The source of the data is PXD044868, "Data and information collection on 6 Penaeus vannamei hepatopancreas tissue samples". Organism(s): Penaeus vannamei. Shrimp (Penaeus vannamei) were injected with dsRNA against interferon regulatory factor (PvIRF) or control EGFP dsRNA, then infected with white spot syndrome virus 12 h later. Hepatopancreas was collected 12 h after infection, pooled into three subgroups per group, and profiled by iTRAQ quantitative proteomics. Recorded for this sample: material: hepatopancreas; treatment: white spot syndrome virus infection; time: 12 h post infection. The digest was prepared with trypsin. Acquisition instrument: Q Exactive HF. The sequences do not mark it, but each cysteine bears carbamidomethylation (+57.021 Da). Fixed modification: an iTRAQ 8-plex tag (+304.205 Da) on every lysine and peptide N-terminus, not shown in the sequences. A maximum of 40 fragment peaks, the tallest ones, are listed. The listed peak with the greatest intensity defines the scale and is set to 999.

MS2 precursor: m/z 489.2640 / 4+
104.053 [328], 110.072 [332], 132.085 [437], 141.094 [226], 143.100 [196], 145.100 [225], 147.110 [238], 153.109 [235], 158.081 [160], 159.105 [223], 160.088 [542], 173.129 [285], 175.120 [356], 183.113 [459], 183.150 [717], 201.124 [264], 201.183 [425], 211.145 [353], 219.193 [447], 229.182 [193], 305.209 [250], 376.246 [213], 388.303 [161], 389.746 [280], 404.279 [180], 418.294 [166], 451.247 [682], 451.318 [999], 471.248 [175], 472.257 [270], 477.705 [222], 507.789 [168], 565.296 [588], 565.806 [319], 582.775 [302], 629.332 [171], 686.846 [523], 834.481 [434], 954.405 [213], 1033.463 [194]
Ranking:
  MRPPDIDQDMK (very strong)
Modified residues: only the fixed ones; Elemental formula: C69[13C]14H140N22[15N]2O25S2; Calculated monoisotopic mass: 1953.0273 Da; Precursor error: -0.2 ppm; Cleavages seen: 5 of 10; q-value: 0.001; Protein: Protein hu-li tai shao (C7M84_000625, A0A423TVY7); Precursor neutral mass: 1953.027 Da
Ion assignments: y1 = 451.318; b5²⁺ = 451.247; b6²⁺ = 507.789; b8²⁺ = 629.332; b9²⁺ = 686.846; imm M = 104.053